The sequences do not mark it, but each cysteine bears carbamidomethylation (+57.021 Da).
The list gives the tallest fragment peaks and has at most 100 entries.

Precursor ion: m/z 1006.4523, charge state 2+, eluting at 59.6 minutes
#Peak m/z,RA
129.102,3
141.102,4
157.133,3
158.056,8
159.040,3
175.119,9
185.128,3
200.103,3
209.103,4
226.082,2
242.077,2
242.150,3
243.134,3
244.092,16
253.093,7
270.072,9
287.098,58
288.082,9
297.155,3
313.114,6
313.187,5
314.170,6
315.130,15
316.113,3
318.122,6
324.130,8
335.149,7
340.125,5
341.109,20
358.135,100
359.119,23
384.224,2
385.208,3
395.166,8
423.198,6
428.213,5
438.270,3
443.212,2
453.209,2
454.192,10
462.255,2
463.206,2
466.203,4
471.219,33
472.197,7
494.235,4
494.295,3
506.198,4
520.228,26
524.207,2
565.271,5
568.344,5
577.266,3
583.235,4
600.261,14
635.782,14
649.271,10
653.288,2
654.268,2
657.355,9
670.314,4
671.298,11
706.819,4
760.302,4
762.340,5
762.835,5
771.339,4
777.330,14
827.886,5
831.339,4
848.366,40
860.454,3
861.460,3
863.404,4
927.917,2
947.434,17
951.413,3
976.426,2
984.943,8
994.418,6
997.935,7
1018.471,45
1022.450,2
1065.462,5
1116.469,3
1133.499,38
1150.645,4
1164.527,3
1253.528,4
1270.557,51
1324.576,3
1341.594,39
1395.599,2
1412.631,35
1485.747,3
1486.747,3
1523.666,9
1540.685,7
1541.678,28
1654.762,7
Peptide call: (carb)-NEAIQ(deam)AAHDAVAQEGQCR
Estimated confidence: confident
Modifications: carbamylation on the N-terminus and deamidation on Q5; Calculated mass: 2010.8814 Da; Matched intensity: 82%; Source protein: Ubiquitin carboxyl-terminal hydrolase isozyme L1 (UCHL1, P09936); Residues: 136-153; Order not fixed by the main ion series: none
Peak identities: y1 at 175.12, y2 at 335.15, y3 at 463.21, y4 at 520.23, y5 at 649.27, y6 at 777.33, y7 at 848.37, y8 at 947.43, y9 at 1018.47, y10 at 1133.50, y11 at 1270.56, y11++ at 635.78, y12 at 1341.59, y13 at 1412.63, y13++ at 706.82, y14 at 1541.68, y14++ at 771.34, y15 at 1654.76, y15++ at 827.89, y16++ at 863.40, y17++ at 927.92, b1 at 158.06, b2 at 287.10, b3 at 358.14, b4 at 471.22, b5 at 600.26, b6 at 671.30, b9 at 994.42, b10 at 1065.46, b11 at 1164.53, y2-NH3 at 318.12, y6-NH3 at 760.30, y7-NH3 at 831.34, y10-NH3 at 1116.47, y11-NH3 at 1253.53, y12-NH3 at 1324.58, y13-NH3 at 1395.60, y14-H2O at 1523.67, y14-H2O++ at 762.34, b2-NH3 at 270.07, b3-H2O at 340.13, b3-NH3 at 341.11, b4-H2O at 453.21, b4-NH3 at 454.19, b5-NH3 at 583.24, b6-H2O at 653.29, b6-NH3 at 654.27, parent-NH3++ at 997.94, int. AI-CO at 157.13, int. AI at 185.13, int. AQ at 200.10, int. AH at 209.10, int. AVA at 242.15, int. IQ(deam) at 243.13, int. HD at 253.09, int. EAI at 314.17, int. QEG at 315.13, int. AHD at 324.13, int. AIQ(deam)A at 385.21, int. AAHD at 395.17, int. HDAV at 423.20, int. VAQE at 428.21, int. EAIQ(deam) at 443.21, y14-H2O++ M+1 at 762.84

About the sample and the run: Sample from Homo sapiens. Conditions of this sample: clinical group: histologically normal; time: fetal; material: brain; extract: basic reversed-phase peptide fractionation; method: basic reversed-phase fractionation, LTQ Orbitrap Elite; fraction: 22. For digestion, trypsin was used. Acquired with HCD fragmentation.